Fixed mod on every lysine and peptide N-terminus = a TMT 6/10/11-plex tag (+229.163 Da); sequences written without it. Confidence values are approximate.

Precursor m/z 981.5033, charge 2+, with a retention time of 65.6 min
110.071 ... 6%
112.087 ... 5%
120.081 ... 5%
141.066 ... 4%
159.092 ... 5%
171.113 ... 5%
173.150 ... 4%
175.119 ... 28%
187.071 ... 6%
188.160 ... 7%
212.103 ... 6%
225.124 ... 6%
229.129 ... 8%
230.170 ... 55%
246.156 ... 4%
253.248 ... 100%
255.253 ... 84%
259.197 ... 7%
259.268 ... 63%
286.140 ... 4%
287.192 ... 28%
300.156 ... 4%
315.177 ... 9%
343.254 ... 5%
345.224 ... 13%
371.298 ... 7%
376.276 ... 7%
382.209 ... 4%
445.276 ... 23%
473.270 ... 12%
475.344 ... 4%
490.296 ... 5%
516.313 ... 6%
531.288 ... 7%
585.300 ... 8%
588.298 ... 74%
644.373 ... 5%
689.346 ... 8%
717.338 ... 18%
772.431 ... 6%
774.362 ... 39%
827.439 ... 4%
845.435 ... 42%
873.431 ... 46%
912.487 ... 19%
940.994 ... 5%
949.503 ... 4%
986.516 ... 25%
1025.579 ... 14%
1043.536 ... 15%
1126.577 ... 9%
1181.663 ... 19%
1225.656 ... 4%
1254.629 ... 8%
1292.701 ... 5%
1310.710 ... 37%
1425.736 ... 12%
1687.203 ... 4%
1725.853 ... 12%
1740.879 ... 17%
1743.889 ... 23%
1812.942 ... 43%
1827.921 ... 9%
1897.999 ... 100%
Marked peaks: 175.119 [y1 +R], 246.156 [y2 +A], 345.224 [y3 +V], 531.288 [y5 +GE], 644.373 [y6 +L], 772.431 [y7 +Q], 287.192 [b1 +G], 473.270 [b2 +W], 588.298 [b3 +D], 717.338 [b4 +E], 774.362 [b5 +G], 873.431 [b6 +V], 986.516 [b7 +L], 1043.536 [b8 +G], 229.129 [y2-NH3], 912.487 [y9-CH4SO], 1025.579 [y10-CH4SO], 1181.663 [y12-CH4SO], 1310.710 [y13-CH4SO], 1425.736 [y14-CH4SO], 1126.577 [b9-CH4SO], 1254.629 [b10-CH4SO], 259.197 [a1], 445.276 [a2], 689.346 [a4], 845.435 [a6], 949.503 [p-CH4SO^2+], 286.140 [EGV internal], 300.156 [LGE internal], 112.087 [R-NH3 immonium], 159.092 [W immonium], 230.170 [whole tag]
Putative peptide: GWDEGVLGM(+15.99)QLGEVAR 0.99
PTMs: oxidation on M9
Molecular formula: C82[13C]4H137N22[15N]O27S
Calculated mass: 1960.9880 Da
Precursor mass error: +2.1 ppm
Cleavages seen: 14 of 15
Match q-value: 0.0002
Organism: Pisum sativum

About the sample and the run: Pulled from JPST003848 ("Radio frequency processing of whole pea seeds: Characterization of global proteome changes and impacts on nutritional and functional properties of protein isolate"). Sample species: Lathyrus oleraceus subsp. oleraceus. Recorded for this sample: material: seed protein isolate. Protein cleavage by trypsin. The instrument was Q Exactive.